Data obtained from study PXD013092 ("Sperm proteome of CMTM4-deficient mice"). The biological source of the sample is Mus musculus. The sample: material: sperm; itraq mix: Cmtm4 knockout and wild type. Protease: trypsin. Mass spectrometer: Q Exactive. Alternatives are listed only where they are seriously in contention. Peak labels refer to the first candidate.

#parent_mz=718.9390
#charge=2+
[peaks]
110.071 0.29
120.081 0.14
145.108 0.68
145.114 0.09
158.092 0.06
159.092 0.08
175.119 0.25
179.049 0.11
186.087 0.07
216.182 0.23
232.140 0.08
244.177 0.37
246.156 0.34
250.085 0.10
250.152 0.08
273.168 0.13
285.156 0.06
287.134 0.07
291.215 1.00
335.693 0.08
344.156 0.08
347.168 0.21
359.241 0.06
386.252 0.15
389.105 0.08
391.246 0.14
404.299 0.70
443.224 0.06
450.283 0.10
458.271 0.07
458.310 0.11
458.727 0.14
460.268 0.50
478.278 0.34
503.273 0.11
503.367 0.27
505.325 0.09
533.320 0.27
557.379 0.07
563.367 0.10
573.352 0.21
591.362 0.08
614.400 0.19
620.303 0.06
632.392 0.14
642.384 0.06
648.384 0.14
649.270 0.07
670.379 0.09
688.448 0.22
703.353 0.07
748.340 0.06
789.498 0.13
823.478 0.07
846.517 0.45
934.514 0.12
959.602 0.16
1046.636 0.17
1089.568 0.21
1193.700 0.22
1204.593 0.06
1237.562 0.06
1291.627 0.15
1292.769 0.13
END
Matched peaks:
m/z 120.081: imm F
m/z 145.108: cleaved tag
m/z 158.092: GQ-CO internal
m/z 186.087: GQ internal
m/z 216.182: a1
m/z 244.177: b1
m/z 285.156: GQV internal
m/z 287.134: TGQ internal
m/z 291.215: y1
m/z 344.156: GTGQ internal
m/z 391.246: b2
m/z 404.299: y2
m/z 450.283: a3
m/z 460.268: b3-H2O
m/z 478.278: b3
m/z 503.367: y3
m/z 563.367: a4
m/z 573.352: b4-H2O
m/z 591.362: b4
m/z 614.400: y4-NH3
m/z 648.384: b5
m/z 688.448: y5
m/z 789.498: y6
m/z 846.517: y7
m/z 934.514: b8
m/z 959.602: y8
m/z 1046.636: y9
m/z 1193.700: y10
Leading candidate: (itraq4)-VFSLGTGQVIK(itraq4), 99%
Mods: an iTRAQ 4-plex tag on the N-terminus and an iTRAQ 4-plex tag on K11; Formula: C61[13C]6H113N15[15N]2O17; Share of listed intensity explained: 62%; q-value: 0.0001; Protein: Peptidyl-prolyl cis-trans isomerase FKBP2 (Fkbp2, P45878); Taxon: Mus musculus; Observed mass: 1435.863 Da; Specificity: one end was not made by the enzyme; Order not shown by the fragments: G7-Q8